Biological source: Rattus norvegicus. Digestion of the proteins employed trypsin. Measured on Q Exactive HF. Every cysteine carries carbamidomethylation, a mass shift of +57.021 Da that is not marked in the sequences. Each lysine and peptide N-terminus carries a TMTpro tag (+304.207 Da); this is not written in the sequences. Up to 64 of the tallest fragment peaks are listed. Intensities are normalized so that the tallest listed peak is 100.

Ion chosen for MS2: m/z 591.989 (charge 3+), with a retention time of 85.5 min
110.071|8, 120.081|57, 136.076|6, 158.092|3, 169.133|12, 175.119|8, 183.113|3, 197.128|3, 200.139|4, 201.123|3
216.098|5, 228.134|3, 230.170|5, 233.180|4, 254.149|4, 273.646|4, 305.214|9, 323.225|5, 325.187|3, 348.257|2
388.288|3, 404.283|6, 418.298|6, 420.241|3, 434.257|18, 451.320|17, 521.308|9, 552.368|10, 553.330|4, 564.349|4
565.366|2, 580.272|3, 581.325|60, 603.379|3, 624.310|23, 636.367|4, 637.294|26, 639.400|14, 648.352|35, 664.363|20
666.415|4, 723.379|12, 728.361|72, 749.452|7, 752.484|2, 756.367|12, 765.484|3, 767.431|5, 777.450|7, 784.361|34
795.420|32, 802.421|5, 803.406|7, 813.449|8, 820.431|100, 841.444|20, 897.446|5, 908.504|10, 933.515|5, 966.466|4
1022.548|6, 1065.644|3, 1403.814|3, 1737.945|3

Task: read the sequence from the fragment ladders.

The precursor at m/z 591.989 with charge 3+ has a neutral mass of 1772.945 Da.

y ions read from the C-terminal end; the starting point is water plus a proton (19.018):
y1 175.119: +156.101 = R
y? 624.310: +449.191 = residues left unassigned
y? 723.379: +99.069 = V
y? 820.431: +97.052 = P
y? 933.515: +113.084 = L/I
Going from the last y ion to the whole peptide (MH+): 840.44 = residues left unassigned

Starting from a proton (1.007), the b series reads from the N-terminus:
b1 434.257: +433.250 = E with the terminal +304.21
b2 581.325: +147.068 = F
b3 728.361: +147.036 = M(+15.99)
b4 841.444: +113.083 = L/I

The steps fix EFM(+15.99)LLPV[449.191]R, where a mass stands for residues that they leave open. Each L may be isoleucine.

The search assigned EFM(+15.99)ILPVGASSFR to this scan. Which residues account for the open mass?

449.191: GASSF, 449.191 by calculation
Peptide mass: 1772.946 Da (calculated).

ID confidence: very high
Ion assignments: 120.081 (imm. F), 158.092 (y1-NH3), 169.133 (internal-PV-CO), 175.119 (y1), 197.128 (internal-PV), 216.098 (internal-GAS), 228.134 (internal-VGA), 254.149 (internal-PVG), 305.214 (whole tag), 325.187 (internal-PVGA), 434.257 (b1), 553.330 (a2), 581.325 (b2), 624.310 (y6), 664.363 (b3-CH4SO), 723.379 (y7), 728.361 (b3), 777.450 (b4-CH4SO), 802.421 (y8-H2O), 803.406 (y8-NH3), 813.449 (a4), 820.431 (y8), 841.444 (b4), 933.515 (y9)